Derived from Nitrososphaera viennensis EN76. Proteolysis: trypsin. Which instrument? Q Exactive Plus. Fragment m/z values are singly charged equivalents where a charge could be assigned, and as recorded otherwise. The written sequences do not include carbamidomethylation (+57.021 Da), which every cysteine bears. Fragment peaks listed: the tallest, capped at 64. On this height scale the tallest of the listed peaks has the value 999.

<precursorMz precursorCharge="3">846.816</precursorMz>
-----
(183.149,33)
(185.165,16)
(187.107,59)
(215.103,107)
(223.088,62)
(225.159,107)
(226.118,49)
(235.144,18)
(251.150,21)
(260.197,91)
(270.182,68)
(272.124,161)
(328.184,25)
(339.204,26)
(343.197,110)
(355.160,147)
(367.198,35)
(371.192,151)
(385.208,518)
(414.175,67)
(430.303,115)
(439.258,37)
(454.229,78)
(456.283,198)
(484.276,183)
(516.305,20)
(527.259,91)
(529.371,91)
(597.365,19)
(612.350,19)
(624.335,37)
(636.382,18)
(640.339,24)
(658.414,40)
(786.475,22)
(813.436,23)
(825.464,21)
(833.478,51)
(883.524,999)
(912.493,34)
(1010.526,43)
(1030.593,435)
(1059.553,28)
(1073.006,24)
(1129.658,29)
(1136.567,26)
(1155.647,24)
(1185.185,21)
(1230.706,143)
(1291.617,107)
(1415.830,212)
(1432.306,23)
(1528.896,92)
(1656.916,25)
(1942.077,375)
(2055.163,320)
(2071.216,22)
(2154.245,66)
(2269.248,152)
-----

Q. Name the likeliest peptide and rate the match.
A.
- LGVDVIFEHIGKTVFPQEVGLLK (almost certain)

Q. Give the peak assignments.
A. y8 at 883.524 | b4 at 385.208 | y9 at 1030.593 | y17 at 1942.077 | y18 at 2055.163 | y13 at 1415.830 | a5 at 456.283 | b5 at 484.276 | internal GVD at 272.124 | y20 at 2269.248 | internal GVDV at 371.192 | internal PQE at 355.160 | y11 at 1230.706 | y4 at 430.303 | internal VD at 215.103 | y14 at 1528.896 | y2 at 260.197 | internal IFEH at 527.259 | y5 at 529.371 | internal PQEV at 454.229 | b3 at 270.182 | internal FEH at 414.175 | y19 at 2154.245 | internal VD-CO at 187.107 | y15++ at 833.478 | internal PQ at 226.118 | b9 at 1010.526 | y6 at 658.414 | internal PQEVGL at 624.335 | b4-H2O at 367.198 | y10 at 1129.658 | y7 at 786.475 | internal HI at 251.150 | b6 at 597.365